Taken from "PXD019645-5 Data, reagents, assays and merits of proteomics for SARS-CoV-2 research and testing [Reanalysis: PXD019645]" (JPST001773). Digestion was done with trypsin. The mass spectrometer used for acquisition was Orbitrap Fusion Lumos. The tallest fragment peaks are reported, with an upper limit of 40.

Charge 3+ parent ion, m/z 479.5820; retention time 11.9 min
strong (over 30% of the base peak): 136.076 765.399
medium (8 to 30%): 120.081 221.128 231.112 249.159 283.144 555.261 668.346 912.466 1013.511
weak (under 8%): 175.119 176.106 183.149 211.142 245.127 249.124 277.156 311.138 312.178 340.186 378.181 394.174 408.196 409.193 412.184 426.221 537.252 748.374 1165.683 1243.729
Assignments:
imm F: 120.081
imm Y: 136.076
y1: 175.119
int PL-CO: 183.149
int PL: 211.142
int FT-CO: 221.128
int FT-H2O: 231.112
int FP: 245.127
int FT: 249.124
a2: 249.159
b2: 277.156
int YF-CO: 283.144
int YF: 311.138
y2: 312.178
int PLE: 340.186
int YFT-H2O: 394.174
y3-NH3: 409.193
int YFT: 412.184
y3: 426.221
y4-H2O: 537.252
y4: 555.261
y5: 668.346
y6-NH3: 748.374
y6: 765.399
y7: 912.466
y8: 1013.511
Plausible peptides:
- IYFTFPLENHR | 0.99
PTMs: none
Molecular formula: C69H97N17O17
Monoisotopic mass: 1435.7248 Da
Cleavages seen: 9 of 10
Observed mass: 1435.724 Da